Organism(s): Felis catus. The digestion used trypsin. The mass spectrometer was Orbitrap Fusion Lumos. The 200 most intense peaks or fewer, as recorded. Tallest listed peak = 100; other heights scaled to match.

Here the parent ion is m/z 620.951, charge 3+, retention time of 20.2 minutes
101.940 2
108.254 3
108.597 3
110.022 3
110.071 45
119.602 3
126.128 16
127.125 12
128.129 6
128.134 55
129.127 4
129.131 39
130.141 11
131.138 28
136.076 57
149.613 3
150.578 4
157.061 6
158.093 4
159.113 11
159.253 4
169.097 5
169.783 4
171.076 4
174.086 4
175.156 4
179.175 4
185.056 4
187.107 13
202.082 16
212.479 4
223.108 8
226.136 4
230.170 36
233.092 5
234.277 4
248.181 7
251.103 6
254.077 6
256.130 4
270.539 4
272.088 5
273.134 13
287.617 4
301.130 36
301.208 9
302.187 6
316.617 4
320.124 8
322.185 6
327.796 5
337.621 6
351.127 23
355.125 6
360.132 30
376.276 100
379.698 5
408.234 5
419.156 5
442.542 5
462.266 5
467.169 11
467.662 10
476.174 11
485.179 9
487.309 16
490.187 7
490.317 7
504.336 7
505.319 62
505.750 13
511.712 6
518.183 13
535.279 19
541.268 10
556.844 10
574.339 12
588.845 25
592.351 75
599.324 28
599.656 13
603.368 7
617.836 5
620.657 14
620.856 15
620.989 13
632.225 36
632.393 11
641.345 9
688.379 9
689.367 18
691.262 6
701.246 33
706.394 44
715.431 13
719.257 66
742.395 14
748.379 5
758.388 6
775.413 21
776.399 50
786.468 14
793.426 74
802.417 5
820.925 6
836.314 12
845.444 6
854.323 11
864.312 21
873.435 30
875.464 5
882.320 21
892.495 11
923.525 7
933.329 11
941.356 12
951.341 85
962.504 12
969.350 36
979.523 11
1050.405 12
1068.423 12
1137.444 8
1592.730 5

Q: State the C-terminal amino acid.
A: The residue is lysine (K).

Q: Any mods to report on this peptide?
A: Yes, it bears carbamidomethylation on C4 and a TMT 6/10/11-plex tag on K14.

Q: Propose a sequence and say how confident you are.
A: HYGC(+57.02)NSYSVSNSEK(+229.16)
Conf.: secure, 99%

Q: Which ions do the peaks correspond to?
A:
| m/z | ion |
|---|---|
| 110.071 | imm(H) |
| 126.128 | reporter ion |
| 127.125 | reporter ion |
| 128.129 | reporter ion |
| 128.134 | reporter ion |
| 129.127 | reporter ion |
| 129.131 | reporter ion |
| 130.141 | reporter ion |
| 131.138 | reporter ion |
| 136.076 | imm(Y) |
| 159.113 | int(SV-CO) |
| 169.097 | int(SV-H2O) |
| 174.086 | int(NS-CO) |
| 187.107 | int(SV) |
| 202.082 | int(NS) |
| 223.108 | int(SY-CO) |
| 230.170 | cleaved tag |
| 233.092 | int(SY-H2O) |
| 251.103 | int(SY) |
| 273.134 | a2 |
| 301.130 | b2 |
| 316.617 | b5++ |
| 351.127 | b6-H2O++ |
| 360.132 | b6++ |
| 376.276 | y1 |
| 476.174 | b8-H2O++ |
| 485.179 | b8++ |
| 487.309 | y2-H2O |
| 490.187 | a4 |
| 505.319 | y2 |
| 518.183 | b4 |
| 574.339 | y3-H2O |
| 592.351 | y3 |
| 632.225 | b5 |
| 688.379 | y4-H2O |
| 689.367 | y4-NH3 |
| 691.262 | a6 |
| 701.246 | b6-H2O |
| 706.394 | y4 |
| 719.257 | b6 |
| 775.413 | y5-H2O |
| 776.399 | y5-NH3 |
| 793.426 | y5 |
| 854.323 | a7 |
| 864.312 | b7-H2O |
| 875.464 | y6-NH3 |
| 882.320 | b7 |
| 892.495 | y6 |
| 941.356 | a8 |
| 951.341 | b8-H2O |
| 962.504 | y7-NH3 |
| 969.350 | b8 |
| 979.523 | y7 |
| 1050.405 | b9-H2O |
| 1068.423 | b9 |
| 1137.444 | b10-H2O |

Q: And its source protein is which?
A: Cathepsin B (CTSB, A0ABI7WT34), residues 224 to 237.